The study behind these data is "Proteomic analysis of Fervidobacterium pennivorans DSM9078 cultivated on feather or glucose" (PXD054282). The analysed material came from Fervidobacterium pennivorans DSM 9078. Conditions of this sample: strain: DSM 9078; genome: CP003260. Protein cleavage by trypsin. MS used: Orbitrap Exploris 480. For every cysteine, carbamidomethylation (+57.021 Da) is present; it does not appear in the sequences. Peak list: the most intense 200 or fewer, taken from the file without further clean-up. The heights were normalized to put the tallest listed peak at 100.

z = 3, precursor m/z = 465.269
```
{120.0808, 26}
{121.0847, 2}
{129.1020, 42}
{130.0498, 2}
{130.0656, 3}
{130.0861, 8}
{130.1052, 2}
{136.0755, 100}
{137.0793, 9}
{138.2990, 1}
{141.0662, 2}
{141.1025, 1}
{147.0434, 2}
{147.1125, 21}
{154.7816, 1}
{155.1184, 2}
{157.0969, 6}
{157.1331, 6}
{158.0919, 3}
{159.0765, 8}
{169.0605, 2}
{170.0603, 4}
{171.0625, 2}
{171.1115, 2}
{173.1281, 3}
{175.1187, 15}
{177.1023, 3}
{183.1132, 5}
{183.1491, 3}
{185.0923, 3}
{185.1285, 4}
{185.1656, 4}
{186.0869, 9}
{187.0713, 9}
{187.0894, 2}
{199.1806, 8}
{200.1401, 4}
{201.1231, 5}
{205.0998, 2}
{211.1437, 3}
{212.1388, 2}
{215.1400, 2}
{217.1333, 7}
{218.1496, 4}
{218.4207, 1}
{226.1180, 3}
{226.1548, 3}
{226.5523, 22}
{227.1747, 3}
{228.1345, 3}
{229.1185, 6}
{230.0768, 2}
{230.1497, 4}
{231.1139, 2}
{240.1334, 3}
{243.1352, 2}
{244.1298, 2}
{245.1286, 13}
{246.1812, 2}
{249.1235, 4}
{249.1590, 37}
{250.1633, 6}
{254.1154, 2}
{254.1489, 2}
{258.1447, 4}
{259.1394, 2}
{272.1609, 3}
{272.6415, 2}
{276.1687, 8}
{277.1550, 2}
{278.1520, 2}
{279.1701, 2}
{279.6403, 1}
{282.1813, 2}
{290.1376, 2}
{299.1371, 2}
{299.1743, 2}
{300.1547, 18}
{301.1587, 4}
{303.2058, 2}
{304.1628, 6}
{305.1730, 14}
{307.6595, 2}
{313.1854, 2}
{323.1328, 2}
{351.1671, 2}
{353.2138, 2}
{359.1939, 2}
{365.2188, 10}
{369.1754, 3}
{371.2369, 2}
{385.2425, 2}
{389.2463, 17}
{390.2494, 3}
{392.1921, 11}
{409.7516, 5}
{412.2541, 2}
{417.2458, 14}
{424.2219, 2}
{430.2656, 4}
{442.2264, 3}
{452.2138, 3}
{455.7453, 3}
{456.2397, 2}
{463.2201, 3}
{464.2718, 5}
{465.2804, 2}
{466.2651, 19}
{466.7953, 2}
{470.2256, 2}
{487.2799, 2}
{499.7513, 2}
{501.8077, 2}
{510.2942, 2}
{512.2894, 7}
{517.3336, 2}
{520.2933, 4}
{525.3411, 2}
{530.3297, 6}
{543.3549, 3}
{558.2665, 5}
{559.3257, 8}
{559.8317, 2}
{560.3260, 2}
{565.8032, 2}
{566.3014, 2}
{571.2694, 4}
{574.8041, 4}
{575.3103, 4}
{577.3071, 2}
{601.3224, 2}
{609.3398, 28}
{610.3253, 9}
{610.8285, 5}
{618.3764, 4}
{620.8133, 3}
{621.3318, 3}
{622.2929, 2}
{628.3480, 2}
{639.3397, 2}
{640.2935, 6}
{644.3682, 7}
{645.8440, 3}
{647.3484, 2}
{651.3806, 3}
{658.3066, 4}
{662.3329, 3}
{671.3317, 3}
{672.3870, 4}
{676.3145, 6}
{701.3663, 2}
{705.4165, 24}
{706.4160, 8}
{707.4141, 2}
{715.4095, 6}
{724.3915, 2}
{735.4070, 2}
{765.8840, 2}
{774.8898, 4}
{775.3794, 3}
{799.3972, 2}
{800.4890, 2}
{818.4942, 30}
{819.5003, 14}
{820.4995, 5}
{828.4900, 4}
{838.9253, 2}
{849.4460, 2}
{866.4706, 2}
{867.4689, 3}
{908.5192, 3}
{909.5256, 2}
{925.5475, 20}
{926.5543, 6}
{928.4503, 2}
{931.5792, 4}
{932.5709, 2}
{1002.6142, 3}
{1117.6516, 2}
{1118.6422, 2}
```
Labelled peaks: 129.1020 y1-H2O | 130.0656 y2-NH3++ | 130.0861 y1-NH3 | 136.0755 imm. Y | 137.0793 imm. Y M+1 | 147.1125 y1 | 249.1590 a2 | 250.1633 a2 M+1 | 258.1447 y2-H2O | 259.1394 b2-H2O | 277.1550 b2 | 300.1547 int IDA | 301.1587 int IDA M+1 | 353.2138 y6++ | 385.2425 int AILS | 389.2463 y3 | 390.2494 y3 M+1 | 409.7516 y7++ | 430.2656 int LSTK | 463.2201 b4 | 501.8077 y9++ | 517.3336 y4 | 559.3257 y10++ | 559.8317 y10++ M+1 | 618.3764 y5 | 705.4165 y6 | 706.4160 y6 M+1 | 707.4141 y6 M+2 | 800.4890 y7-H2O | 818.4942 y7 | 819.5003 y7 M+1 | 820.4995 y7 M+2 | 931.5792 y8 | 1002.6142 y9 | 1117.6516 y10
Likeliest peptide: YIDAILSTKLEK
Assignment confidence: near certain, 99%
Monoisotopic mass: 1392.7864 Da | Explained intensity: 40% | Backbone bonds with an ion: 9 of 11 | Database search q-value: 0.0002 | Protein match: tRNA nucleotidyltransferase/poly(A) polymerase (Ferpe_1431, H9UDA9) | Position in protein: 817-828 | Organism: Fervidobacterium pennivorans | Observed mass: 1392.785 Da | Order not shown by the fragments: Y1-I2, L10-E11
Probable second peptide in the scan: LNDKPLANILER/3 at m/z 465.94, with 175.1187 y1 | 228.1345 b2 | 304.1628 y2 | 417.2458 y3 | 530.3297 y4 | 644.3682 y5 | 715.4095 y6 | 828.4900 y7 | 866.4706 b8 | 925.5475 y8